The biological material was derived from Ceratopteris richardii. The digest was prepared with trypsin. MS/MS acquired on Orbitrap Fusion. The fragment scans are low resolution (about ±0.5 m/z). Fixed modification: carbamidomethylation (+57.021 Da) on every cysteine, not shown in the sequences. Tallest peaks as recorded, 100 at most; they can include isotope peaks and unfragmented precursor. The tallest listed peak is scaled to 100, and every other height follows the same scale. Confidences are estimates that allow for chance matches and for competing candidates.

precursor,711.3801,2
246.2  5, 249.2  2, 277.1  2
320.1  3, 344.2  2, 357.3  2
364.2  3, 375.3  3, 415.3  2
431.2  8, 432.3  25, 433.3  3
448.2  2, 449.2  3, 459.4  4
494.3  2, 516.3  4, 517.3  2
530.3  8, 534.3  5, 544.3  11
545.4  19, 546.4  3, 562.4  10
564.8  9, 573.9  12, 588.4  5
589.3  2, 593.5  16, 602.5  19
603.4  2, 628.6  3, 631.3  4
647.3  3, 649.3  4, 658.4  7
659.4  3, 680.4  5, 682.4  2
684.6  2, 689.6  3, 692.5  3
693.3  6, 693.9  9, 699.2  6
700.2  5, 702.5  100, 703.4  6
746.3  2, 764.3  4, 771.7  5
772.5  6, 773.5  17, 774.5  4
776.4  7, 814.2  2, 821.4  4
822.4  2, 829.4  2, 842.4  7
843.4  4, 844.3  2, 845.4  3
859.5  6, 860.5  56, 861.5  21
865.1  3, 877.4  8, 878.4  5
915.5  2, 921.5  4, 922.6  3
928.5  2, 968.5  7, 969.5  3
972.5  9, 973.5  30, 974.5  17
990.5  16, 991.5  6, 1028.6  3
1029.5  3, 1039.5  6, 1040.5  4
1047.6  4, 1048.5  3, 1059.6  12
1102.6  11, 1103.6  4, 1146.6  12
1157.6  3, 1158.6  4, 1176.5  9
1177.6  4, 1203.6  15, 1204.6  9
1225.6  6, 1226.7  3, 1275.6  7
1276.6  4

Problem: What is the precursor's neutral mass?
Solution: Subtract 1.00728 from the m/z and multiply the result by 2: 1420.746 Da.

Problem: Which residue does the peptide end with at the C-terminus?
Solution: Residue: lysine (K).

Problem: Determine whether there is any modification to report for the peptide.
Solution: Nope.

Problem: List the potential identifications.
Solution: FATELSDIIGEVK
Confidence in the match: high
Could also be: nothing close

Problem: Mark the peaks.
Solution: 246.2 (y2); 320.1 (b3); 357.3 (y3-H2O); 375.3 (y3); 432.3 (y4); 433.3 (y4 iso1); 449.2 (b4); 534.3 (a5); 544.3 (b5-H2O); 545.4 (y5); 546.4 (y5 iso1); 562.4 (b5); 593.5 (y11-H2O^2); 602.5 (y11^2); 631.3 (b6-H2O); 649.3 (b6); 658.4 (y6); 659.4 (y6 iso1); 702.5 (p-H2O^2); 746.3 (b7-H2O); 764.3 (b7); 773.5 (y7); 774.5 (y7 iso1); 860.5 (y8); 861.5 (y8 iso1); 877.4 (b8); 878.4 (b8 iso1); 972.5 (b9-H2O); 973.5 (y9); 974.5 (y9 iso1); 990.5 (b9); 991.5 (b9 iso1); 1029.5 (b10-H2O); 1047.6 (b10); 1048.5 (b10 iso1); 1102.6 (y10); 1103.6 (y10 iso1); 1158.6 (b11-H2O); 1176.5 (b11); 1177.6 (b11 iso1); 1203.6 (y11); 1204.6 (y11 iso1); 1275.6 (b12); 1276.6 (b12 iso1)

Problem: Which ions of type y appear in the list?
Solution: y2, y3, y4, y5, y6, y7, y8, y9, y10 and y11.

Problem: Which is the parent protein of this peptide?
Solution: Lipocalin/cytosolic fatty-acid binding domain-containing protein (KP509_39G013900, A0A8T2PZC0), residues 221 to 233.